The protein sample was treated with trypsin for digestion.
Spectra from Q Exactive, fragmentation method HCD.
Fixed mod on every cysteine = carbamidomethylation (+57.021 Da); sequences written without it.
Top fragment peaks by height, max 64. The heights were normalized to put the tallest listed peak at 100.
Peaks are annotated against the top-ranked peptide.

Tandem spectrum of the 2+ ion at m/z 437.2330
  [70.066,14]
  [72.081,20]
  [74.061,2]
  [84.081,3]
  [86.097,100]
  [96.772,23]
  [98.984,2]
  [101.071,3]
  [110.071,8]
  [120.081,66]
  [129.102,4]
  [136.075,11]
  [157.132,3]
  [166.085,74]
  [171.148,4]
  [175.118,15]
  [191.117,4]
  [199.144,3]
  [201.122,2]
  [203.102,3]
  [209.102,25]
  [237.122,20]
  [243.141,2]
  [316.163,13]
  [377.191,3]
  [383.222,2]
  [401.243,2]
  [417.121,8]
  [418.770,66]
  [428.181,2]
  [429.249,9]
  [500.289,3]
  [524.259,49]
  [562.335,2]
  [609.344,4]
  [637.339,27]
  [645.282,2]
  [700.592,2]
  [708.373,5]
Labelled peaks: 166.085 [y1], 237.122 [y2], 209.102 [b2], 377.191 [b4], 524.259 [b5], 637.339 [b6], 708.373 [b7], 609.344 [a6], 316.163 [int PAF], 429.249 [int PAFL], 70.066 [imm P], 86.097 [imm L/I], 110.071 [imm H], 120.081 [imm F]
Possible sequences:
1) HAPAFLAF | very high, 98%
Modifications: none
Calculated mass: 872.4545 Da
Mass error: -3.5 ppm
Bond coverage: 5 of 7
Peptide ends: one end was not made by the enzyme
Stretches of unproven order: H1-A2, P3-A4